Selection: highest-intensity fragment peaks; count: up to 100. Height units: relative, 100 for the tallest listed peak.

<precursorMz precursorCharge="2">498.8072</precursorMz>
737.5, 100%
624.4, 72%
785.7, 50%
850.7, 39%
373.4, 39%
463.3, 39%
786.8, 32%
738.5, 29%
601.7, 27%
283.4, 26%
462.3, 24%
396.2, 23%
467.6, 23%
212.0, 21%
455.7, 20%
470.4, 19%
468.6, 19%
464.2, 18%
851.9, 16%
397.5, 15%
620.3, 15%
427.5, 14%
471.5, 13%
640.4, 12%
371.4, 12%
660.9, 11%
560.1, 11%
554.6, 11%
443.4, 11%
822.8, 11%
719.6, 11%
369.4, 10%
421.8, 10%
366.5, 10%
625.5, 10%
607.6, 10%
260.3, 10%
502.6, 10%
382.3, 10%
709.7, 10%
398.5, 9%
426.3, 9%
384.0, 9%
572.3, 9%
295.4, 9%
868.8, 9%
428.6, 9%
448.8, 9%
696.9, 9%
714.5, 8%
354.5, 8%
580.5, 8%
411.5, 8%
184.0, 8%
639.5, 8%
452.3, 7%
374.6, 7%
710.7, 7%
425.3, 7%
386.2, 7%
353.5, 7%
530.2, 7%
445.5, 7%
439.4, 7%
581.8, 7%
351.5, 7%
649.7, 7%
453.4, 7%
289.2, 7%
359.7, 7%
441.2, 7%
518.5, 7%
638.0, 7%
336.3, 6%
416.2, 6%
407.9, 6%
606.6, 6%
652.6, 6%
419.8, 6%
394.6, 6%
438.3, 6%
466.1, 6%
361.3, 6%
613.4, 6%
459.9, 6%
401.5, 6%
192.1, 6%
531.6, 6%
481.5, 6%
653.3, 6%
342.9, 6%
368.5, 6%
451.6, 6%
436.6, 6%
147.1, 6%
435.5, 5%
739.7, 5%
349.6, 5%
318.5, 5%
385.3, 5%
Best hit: KMLGK(+42.01)LHK - 80% or anything else - 20%
Marked peaks: {"737.5": "y6", "624.4": "y5", "850.7": "b7", "373.4": "b3", "738.5": "y6 isotope", "397.5": "y3", "369.4": "y6++", "625.5": "y5 isotope", "260.3": "b2", "868.8": "y7"}

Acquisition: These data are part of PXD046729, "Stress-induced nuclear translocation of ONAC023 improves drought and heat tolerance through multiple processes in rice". Species: Oryza sativa. The study asks how the rice NAC transcription factor ONAC023 is moved into the nucleus under drought and heat stress. Anti-FLAG immunoprecipitation followed by mass spectrometry was done on seedlings of a line overexpressing FLAG-tagged ONAC023 and on wild-type seedlings, after drought or heat stress, in two repeats, to find interacting proteins. Recorded for this sample: strain: Zhonghua 11 (japonica); material: seedlings; extract: anti-FLAG immunoprecipitation, in-gel trypsin digest. Acquisition was done on LTQ Orbitrap Velos. Fragment tolerance: 0.5 m/z.